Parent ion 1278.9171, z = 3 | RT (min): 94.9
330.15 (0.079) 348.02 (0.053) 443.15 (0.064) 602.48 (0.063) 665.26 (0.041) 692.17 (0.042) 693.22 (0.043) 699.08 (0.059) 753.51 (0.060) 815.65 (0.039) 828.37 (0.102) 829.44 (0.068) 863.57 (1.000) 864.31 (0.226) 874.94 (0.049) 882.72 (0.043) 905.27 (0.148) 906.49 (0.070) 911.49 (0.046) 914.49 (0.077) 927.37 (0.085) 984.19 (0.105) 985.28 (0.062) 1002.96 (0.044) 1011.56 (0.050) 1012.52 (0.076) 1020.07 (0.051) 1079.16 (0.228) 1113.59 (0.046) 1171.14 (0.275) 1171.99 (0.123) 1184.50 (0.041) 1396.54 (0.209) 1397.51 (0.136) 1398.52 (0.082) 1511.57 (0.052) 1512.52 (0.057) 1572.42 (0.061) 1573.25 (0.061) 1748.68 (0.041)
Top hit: EAM[Oxidation]LC[Carbamidomethyl]APATDNRMDLFLGVAMDPDAEGVYTTGTSAK (90%)
Modifications: oxidation on M3 and carbamidomethylation on C5
Formula: C161H256N42O58S4
Theoretical neutral mass: 3833.7256 Da
Backbone bonds with an ion: 9 of 35
Organism: Filifactor alocis
Residues whose order the peaks leave open: E1-M3, L4-A6, P7-M21, P23-D24, A25-E26, T30-K36
What each peak is: 330.15 = b3-H2O; 348.02 = b3; 443.15 = b4-H2O; 665.26 = y7; 692.17 = b6; 699.08 = y14²⁺; 828.37 = y8; 829.44 = y8 M+1; 927.37 = y9; 984.19 = y10; 985.28 = y10 M+1; 1002.96 = b18-H2O²⁺; 1184.50 = y12; 1396.54 = y14; 1397.51 = y14 M+1; 1511.57 = y15; 1512.52 = y15 M+1; 1572.42 = y30²⁺

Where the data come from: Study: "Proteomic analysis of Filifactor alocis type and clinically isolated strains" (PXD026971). Source species: Filifactor alocis. Sample details: material: cells; medium: fastidious anaerobe agar; time: 3 days; extract: tryptic digest (PreOmics iST). The proteins had been digested by trypsin. Instrument: Orbitrap Fusion (fragmentation by HCD). MS2 resolution: low (0.5 m/z tolerance).